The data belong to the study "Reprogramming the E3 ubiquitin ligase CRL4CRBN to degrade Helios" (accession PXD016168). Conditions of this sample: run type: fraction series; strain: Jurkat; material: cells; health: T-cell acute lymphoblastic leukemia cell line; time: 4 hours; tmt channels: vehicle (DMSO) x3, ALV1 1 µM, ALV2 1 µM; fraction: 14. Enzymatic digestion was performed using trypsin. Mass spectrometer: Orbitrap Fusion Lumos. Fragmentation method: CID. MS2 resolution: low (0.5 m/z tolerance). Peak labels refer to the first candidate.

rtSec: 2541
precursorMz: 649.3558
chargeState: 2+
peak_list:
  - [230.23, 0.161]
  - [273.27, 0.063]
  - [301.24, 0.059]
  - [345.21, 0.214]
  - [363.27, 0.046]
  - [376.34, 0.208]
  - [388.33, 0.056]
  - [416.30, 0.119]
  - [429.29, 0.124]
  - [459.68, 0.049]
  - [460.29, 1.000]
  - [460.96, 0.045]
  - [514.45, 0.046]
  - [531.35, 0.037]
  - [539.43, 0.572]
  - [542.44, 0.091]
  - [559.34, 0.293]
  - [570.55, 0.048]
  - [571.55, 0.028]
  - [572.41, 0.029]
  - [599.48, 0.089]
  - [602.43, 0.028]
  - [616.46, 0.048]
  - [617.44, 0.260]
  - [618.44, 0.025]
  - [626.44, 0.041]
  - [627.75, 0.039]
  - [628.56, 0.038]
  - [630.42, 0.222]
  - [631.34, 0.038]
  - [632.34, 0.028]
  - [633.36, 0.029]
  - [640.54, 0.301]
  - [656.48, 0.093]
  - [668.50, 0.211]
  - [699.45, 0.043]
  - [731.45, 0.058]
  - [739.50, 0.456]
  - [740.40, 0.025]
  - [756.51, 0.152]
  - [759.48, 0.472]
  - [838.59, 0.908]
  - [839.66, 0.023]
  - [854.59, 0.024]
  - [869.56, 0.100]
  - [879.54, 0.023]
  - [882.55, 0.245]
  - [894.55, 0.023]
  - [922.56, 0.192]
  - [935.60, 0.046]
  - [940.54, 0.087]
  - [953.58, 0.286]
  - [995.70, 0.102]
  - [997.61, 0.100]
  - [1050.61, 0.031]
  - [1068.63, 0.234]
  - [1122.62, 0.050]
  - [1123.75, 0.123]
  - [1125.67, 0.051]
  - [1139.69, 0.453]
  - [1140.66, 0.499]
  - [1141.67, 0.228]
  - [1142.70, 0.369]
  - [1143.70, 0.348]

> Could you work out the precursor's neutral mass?
From (m/z − 1.00728) × 2 we get 1296.697 Da.

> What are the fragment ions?
376.34	y1 +K[TMT6plex]
539.43	y2 +Y
668.50	y3 +E
739.50	y4 +A
838.59	y5 +V
953.58	y6 +D
345.21	b1 +[TMT6plex]-D
460.29	b2 +D
559.34	b3 +V
630.42	b4 +A
759.48	b5 +E
922.56	b6 +Y
935.60	y6-H2O
531.35	a3
602.43	a4
731.45	a5
894.55	a6
640.54	parent-H2O++
631.34	b4 isotope
740.40	y4 isotope
839.66	y5 isotope

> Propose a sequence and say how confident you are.
1. [TMT6plex]-DDVAEYK[TMT6plex] - 99%